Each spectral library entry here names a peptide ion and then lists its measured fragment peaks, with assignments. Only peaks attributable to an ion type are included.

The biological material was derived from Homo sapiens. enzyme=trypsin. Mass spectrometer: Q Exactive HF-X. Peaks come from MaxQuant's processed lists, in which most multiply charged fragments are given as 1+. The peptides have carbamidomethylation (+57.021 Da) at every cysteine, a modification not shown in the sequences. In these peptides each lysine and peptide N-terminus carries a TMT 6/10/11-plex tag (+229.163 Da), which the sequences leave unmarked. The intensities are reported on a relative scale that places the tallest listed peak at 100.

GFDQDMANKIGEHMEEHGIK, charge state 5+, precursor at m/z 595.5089
101.071:15 <Imm-Q>
102.055:9 <Imm-E>
104.053:38 <Imm-M>
110.072:88 <Imm-H>
120.081:13 <Imm-F>
186.088:8 <int. AN>
230.171:100 <tag ion>
244.094:6 <int. DQ>
267.110:9 <int. EH>
269.107:8 <int. HM>
287.192:14 <b1>
306.120:7 <int. GEH-H2O>
324.131:12 <int. GEH>
376.277:91 <y1>
406.266:12 <a2>
434.261:40 <b2>
472.309:11 <int. NK>
489.361:23 <y2>
543.347:13 <int. ANK>
546.383:83 <y3>
549.289:89 <b3>
677.347:20 <b4>
683.442:52 <y4>
775.349:10 <b5-NH3>
792.375:96 <b5>
794.474:9 <y5-H2O>
812.488:16 <y5>
923.417:8 <b6>
923.518:7 <y6-H2O>
941.528:15 <y6>
1072.569:24 <y7>
1209.629:25 <y8>
1395.691:18 <y10>
1465.754:11 <b9>
1764.905:9 <b12>
1901.962:7 <b13>
1980.079:13 <y13>
2051.117:19 <y14>
Estimated confidence: 99%

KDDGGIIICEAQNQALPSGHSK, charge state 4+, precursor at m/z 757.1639
230.171:100 <tag ion>
376.277:36 <y1>
463.309:18 <y2>
600.368:8 <y3>
657.390:11 <y4>
744.421:11 <y5>
817.484:17 <b3>
841.475:75 <y6>
926.463:31 <y15-NH3^2+>
931.527:9 <b5>
954.560:9 <y7>
1016.616:16 <a6>
1044.611:39 <b6>
1157.696:64 <b7>
1270.780:54 <b8>
1430.812:16 <b9>
1559.855:35 <b10>
1630.892:22 <b11>
1758.949:8 <b12>
2001.051:9 <b14>
Estimated confidence: 99%

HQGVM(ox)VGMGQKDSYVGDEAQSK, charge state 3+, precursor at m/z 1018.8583
230.171:100 <tag ion>
339.235:17 <a1>
367.230:41 <b1>
376.277:18 <y1>
463.309:21 <y2>
467.294:6 <a2>
495.289:24 <b2>
552.311:13 <b3>
591.368:10 <y3>
623.384:29 <a4>
651.379:17 <b4>
662.405:15 <y4>
734.417:9 <b5-CH4SO>
773.437:3 <y5-H2O>
791.448:25 <y5>
798.415:4 <b5>
833.486:6 <b6-CH4SO>
906.478:4 <y6>
963.497:24 <y7>
1021.547:3 <b8-CH4SO>
1062.566:10 <y8>
1225.629:6 <y9>
1312.664:24 <y10>
1427.688:6 <y11>
1563.892:5 <b11-CH4SO>
1678.915:28 <b12-CH4SO>
1742.913:6 <b12>
1765.945:5 <b13-CH4SO>
1784.948:6 <y12>
1929.011:12 <b14-CH4SO>
1970.030:10 <y14>
2158.093:15 <y16>
2200.130:17 <b17-CH4SO>
2257.159:8 <y17>
2329.175:4 <b18-CH4SO>
2340.196:11 <y18-CH4SO>
2496.287:14 <y20-CH4SO>
2528.272:4 <b20-CH4SO>
3054.567:28 <p>
Estimated confidence: 99%